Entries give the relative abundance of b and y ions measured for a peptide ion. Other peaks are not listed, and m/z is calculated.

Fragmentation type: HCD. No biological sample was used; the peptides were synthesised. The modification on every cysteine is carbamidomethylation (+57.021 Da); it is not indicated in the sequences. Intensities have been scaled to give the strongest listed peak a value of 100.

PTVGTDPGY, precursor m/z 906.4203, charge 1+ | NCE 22
[298.176, 2] b3; [336.155, 12] y3; [355.198, 2] b4
[451.182, 4] y4; [456.245, 5] b5; [571.272, 100] b6
[609.251, 6] y6; [708.320, 10] y7; [725.346, 5] b8
[809.368, 2] y8

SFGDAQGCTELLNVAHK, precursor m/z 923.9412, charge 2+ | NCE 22
[147.113, 8] y1; [235.108, 11] b2; [284.172, 35] y2
[292.129, 4] b3; [355.209, 61] y3; [407.156, 21] b4
[454.277, 19] y4; [478.193, 29] b5; [568.320, 56] y5
[606.252, 36] b6; [621.319, 5] y11++; [663.273, 10] b7
[681.404, 34] y6; [685.348, 18] y12++; [720.867, 79] y13++
[778.380, 15] y14++; [794.488, 27] y7; [806.891, 100] y15++
[823.304, 16] b8; [850.888, 28] b16++; [880.425, 11] y16++
[1024.579, 31] y9; [1053.394, 12] b10; [1166.478, 10] b11
[1184.609, 20] y10; [1241.631, 94] y11; [1279.562, 9] b12
[1369.689, 25] y12; [1393.605, 4] b13; [1440.726, 9] y13
[1492.674, 17] b14; [1563.711, 6] b15; [1612.775, 3] y15

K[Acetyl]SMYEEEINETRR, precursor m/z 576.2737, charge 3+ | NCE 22
[258.145, 14] b2; [389.185, 5] b3; [394.722, 3] y6++
[459.244, 3] y7++; [523.765, 5] y8++; [588.286, 12] y9++
[669.818, 38] y10++; [735.338, 100] y11++; [778.854, 66] y12++

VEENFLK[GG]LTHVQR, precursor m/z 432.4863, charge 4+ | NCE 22
[229.118, 16] b2; [270.156, 5] y4++; [303.178, 3] y2
[320.680, 7] y5++; [332.530, 3] y7+++; [370.224, 7] y8+++
[377.222, 17] y6++; [402.246, 4] y3; [419.247, 7] y9+++
[457.261, 6] y10+++; [472.204, 9] b4; [498.291, 100] y7++
[500.276, 16] y11+++; [518.275, 7] b12+++; [539.305, 4] y4
[543.290, 24] y12+++; [554.833, 33] y8++; [619.272, 19] b5
[628.367, 16] y9++; [640.353, 5] y5; [685.389, 10] y10++

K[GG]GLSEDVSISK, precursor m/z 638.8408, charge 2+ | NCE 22
[147.113, 14] y1; [234.145, 67] y2; [300.167, 31] b2
[347.229, 10] y3; [413.251, 80] b3; [434.261, 31] y4
[500.283, 17] b4; [533.329, 33] y5; [565.788, 4] b10++
[629.325, 24] b5; [648.356, 16] y6; [744.352, 30] b6
[777.399, 28] y7; [843.421, 31] b7; [864.431, 100] y8
[930.453, 8] b8; [977.515, 56] y9; [1034.536, 33] y10
[1043.537, 38] b9; [1130.569, 14] b10

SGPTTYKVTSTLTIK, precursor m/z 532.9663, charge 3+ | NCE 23
[145.061, 31] b2; [147.113, 6] y1; [343.161, 6] b4
[368.187, 6] b7++; [382.232, 12] y7++; [417.721, 12] b8++
[468.245, 19] b9++; [495.813, 12] y9++; [575.376, 12] y5
[577.345, 31] y10++; [627.869, 50] y11++; [662.408, 44] y6
[678.393, 50] y12++; [726.919, 100] y13++; [735.367, 12] b7
[755.430, 25] y14++; [763.456, 31] y7; [834.436, 12] b8
[862.524, 6] y8

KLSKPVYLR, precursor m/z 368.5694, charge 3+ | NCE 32
[175.119, 24] y1; [242.186, 2] b2; [288.203, 13] y2
[324.197, 16] y5++; [329.218, 4] b3; [388.245, 6] y6++
[431.761, 1] y7++; [451.266, 61] y3; [457.313, 4] b4
[488.303, 3] y8++; [550.335, 30] y4; [647.388, 100] y5
[775.482, 4] y6; [862.515, 5] y7

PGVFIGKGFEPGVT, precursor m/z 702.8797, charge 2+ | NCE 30
[120.066, 11] y1; [155.081, 74] b2; [219.134, 10] y2
[254.150, 100] b3; [276.155, 2] y3; [373.208, 69] y4
[401.218, 42] b4; [502.251, 3] y5; [502.774, 1] y10++
[514.302, 21] b5; [516.779, 3] b10++; [565.306, 5] b11++
[571.324, 7] b6; [593.816, 25] b12++; [643.351, 19] b13++
[699.419, 9] b7; [756.440, 5] b8; [834.436, 3] y8
[891.457, 21] y9; [903.509, 8] b9; [1004.541, 14] y10
[1032.551, 49] b10; [1151.609, 13] y11; [1186.625, 16] b12
[1250.678, 2] y12; [1285.694, 3] b13; [1307.699, 3] y13